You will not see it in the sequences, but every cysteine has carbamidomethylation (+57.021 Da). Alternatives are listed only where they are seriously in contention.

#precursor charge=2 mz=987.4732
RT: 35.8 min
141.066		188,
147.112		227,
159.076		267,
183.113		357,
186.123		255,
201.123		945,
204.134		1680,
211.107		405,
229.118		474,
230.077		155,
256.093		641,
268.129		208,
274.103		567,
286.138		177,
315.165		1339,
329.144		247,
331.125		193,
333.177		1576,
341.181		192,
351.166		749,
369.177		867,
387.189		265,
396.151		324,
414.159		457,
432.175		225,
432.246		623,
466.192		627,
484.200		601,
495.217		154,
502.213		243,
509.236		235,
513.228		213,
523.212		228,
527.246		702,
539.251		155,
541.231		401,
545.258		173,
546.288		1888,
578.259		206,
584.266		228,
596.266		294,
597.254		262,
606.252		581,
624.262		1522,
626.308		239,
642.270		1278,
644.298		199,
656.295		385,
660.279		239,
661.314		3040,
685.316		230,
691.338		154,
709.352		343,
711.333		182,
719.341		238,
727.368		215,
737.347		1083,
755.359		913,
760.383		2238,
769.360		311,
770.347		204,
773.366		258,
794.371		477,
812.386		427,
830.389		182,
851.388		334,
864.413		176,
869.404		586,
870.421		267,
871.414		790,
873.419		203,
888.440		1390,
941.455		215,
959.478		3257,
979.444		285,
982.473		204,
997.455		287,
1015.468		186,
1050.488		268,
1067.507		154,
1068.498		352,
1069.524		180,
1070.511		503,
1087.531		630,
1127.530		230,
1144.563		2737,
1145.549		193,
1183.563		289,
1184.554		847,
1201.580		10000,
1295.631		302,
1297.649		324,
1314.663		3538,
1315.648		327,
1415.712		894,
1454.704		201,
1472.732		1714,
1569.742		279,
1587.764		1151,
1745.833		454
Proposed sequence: EVGTDGTLGGQAQVDNVEGK (near certain, 99%)
Monoisotopic mass: 1972.9338 Da
Error: -1.0 ppm
Intensity explained: 79%
Bonds covered: 18 of 19
Explained peaks:
m/z 141.066: int GT-H2O
m/z 147.112: y1
m/z 159.076: int GT
m/z 186.123: y2-H2O
m/z 201.123: a2
m/z 204.134: y2
m/z 211.107: b2-H2O
m/z 229.118: b2
m/z 230.077: int DN
m/z 256.093: int GTD-H2O
m/z 268.129: b3-H2O
m/z 274.103: int GTD
m/z 286.138: b3
m/z 315.165: y3-H2O
m/z 329.144: int VDN
m/z 331.125: int GTDG
m/z 333.177: y3
m/z 369.177: b4-H2O
m/z 387.189: b4
m/z 432.246: y4
m/z 484.200: b5-H2O
m/z 502.213: b5
m/z 541.231: b6-H2O
m/z 546.288: y5
m/z 642.270: b7-H2O
m/z 660.279: b7
m/z 661.314: y6
m/z 755.359: b8-H2O
m/z 760.383: y7
m/z 773.366: b8
m/z 812.386: b9-H2O
m/z 830.389: b9
m/z 864.413: y18-H2O²⁺
m/z 869.404: b10-H2O
m/z 870.421: y8-H2O
m/z 871.414: y8-NH3
m/z 873.419: y18²⁺
m/z 888.440: y8
m/z 959.478: y9
m/z 997.455: b11-H2O
m/z 1015.468: b11
m/z 1068.498: b12-H2O
m/z 1069.524: y10-H2O
m/z 1070.511: y10-NH3
m/z 1087.531: y10
m/z 1127.530: y11-NH3
m/z 1144.563: y11
m/z 1183.563: y12-H2O
m/z 1184.554: y12-NH3
m/z 1201.580: y12
m/z 1295.631: b14-H2O
m/z 1297.649: y13-NH3
m/z 1314.663: y13
m/z 1415.712: y14
m/z 1472.732: y15
m/z 1569.742: y16-H2O
m/z 1587.764: y16
m/z 1745.833: y18

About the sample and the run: Taxon: Sordaria macrospora. Sample details: strain: R19027 (wild type); genotype: wild type; genome: PRJNA391581; material: mycelium; time: 7 days; medium: BMM liquid medium; method: trypsin digestion, pH 8. The digestion used trypsin.